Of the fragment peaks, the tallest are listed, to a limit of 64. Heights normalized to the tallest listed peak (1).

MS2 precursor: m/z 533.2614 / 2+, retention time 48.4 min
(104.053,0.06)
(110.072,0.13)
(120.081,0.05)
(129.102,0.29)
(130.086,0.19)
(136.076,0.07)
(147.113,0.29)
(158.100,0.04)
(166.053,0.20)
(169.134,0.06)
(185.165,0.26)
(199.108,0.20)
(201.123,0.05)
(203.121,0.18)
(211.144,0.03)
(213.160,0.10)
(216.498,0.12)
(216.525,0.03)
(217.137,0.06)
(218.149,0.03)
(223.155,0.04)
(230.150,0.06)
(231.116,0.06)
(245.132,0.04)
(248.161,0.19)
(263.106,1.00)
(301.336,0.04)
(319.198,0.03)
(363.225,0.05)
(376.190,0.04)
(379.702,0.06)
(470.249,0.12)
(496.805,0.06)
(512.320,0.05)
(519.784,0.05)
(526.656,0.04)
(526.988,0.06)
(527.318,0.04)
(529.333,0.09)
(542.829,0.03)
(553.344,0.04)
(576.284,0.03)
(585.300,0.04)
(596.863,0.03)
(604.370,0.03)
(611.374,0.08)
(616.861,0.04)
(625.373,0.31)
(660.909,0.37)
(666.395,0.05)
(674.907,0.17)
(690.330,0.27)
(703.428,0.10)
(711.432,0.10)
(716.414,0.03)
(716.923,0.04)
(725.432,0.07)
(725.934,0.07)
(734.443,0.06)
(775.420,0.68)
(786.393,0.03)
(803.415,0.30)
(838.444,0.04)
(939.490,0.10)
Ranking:
  SARNFNLPM(ox) (98%)
Monoisotopic mass: 1064.5073 Da
Error: +0.9 ppm
Explained intensity: 37%
Protein's organism: Mus musculus
Neutral mass: 1064.508 Da
Specificity: one end was not made by the enzyme
Order not fixed by the main ion series: S1-F5
Interpreted peaks: y_2 (263.106), a_7 (775.420), b_7 (803.415), b_6 (690.330), y_1 (166.053), y_2-CH4SO (199.108), Imm-M (104.053), Imm-F (120.081), y_3 (376.190), b_5 (576.284), b_7-NH3 (786.393)

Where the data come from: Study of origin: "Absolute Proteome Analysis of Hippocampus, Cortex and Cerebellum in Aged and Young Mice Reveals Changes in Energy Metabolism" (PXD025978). Source organism: Mus musculus. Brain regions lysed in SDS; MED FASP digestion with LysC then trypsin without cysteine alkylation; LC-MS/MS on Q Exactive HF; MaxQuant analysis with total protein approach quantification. Experimental condition: strain: C57BL/10J; extract: SDS lysate, MED FASP LysC and trypsin digest. Peptides were produced with trypsin as the protease. For these measurements the instrument was Q Exactive HF and fragmentation was done by HCD.